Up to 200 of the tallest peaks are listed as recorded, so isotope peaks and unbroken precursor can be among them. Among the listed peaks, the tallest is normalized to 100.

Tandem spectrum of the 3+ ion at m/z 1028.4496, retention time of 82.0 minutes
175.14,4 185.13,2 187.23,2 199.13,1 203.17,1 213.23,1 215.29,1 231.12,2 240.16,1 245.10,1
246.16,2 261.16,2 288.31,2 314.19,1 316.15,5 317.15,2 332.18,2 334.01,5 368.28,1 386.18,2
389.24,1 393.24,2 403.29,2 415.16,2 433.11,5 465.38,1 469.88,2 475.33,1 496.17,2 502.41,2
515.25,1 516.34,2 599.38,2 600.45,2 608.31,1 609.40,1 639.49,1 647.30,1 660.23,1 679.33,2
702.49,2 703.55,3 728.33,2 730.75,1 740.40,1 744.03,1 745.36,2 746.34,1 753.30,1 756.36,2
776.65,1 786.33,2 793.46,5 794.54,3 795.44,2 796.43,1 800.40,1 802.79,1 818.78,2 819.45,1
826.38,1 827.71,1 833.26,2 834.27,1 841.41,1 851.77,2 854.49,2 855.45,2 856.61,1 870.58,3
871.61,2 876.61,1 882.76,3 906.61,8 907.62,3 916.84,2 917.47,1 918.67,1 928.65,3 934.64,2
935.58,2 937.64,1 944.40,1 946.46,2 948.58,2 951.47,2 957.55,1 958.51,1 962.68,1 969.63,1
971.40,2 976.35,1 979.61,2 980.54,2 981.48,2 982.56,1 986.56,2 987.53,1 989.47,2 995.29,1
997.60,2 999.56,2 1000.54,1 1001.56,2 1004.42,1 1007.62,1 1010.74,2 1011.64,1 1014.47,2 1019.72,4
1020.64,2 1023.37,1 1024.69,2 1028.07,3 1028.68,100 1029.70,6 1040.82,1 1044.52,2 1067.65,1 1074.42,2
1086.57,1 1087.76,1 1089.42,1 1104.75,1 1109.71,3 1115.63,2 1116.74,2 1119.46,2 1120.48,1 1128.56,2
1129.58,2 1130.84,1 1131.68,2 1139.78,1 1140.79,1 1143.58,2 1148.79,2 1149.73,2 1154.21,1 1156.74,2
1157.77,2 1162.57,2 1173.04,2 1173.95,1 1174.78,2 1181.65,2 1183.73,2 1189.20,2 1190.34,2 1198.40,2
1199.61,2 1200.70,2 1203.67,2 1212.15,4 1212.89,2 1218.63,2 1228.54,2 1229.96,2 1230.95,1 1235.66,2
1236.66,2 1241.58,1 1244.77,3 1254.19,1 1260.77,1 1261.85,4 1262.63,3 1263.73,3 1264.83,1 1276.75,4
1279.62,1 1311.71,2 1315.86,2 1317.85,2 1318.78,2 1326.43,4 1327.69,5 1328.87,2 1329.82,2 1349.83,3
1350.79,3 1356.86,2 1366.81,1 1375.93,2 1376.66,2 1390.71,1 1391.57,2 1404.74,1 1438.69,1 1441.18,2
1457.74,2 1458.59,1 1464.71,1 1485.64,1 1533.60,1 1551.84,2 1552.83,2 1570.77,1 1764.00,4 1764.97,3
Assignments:
mz,ion
175.14,y1
403.29,y3
516.34,y4
679.33,y5
793.46,y6
906.61,y7
1019.72,y8
1148.79,y9
1235.66,y10
1349.83,y12
1464.71,y13
1551.84,y14
776.65,y14(2+)
1764.00,y16
882.76,y16(2+)
979.61,y18(2+)
1276.75,y20(2+)
1326.43,y21(2+)
1375.93,y22(2+)
1441.18,y23(2+)
203.17,b2
334.01,b3
433.11,b4
1390.71,b23(2+)
185.13,b2-H2O
316.15,b3-H2O
794.54,y6 M+1
907.62,y7 M+1
1020.64,y8 M+1
1236.66,y10 M+1
1350.79,y12 M+1
1552.83,y14 M+1
1764.97,y16 M+1
Peptide: DSMVVC(gsh)WGHPDSDGGSEIINYIVER
Conf.: 80%
Other contenders: other (confidence 20%)

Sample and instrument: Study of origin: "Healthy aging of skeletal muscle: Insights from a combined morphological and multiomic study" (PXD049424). The material is from Homo sapiens. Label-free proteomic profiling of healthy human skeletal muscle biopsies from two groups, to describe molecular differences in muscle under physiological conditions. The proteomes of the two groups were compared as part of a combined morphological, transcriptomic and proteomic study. Experimental condition: material: skeletal muscle biopsy; clinical group: healthy (no neuromuscular disorder); extract: whole tissue protein lysate, tryptic digest. The protease here was trypsin. Fragment spectra were generated by HCD and measured on Orbitrap Fusion Lumos. Fragments were measured at unit resolution, so match them within 0.5 m/z.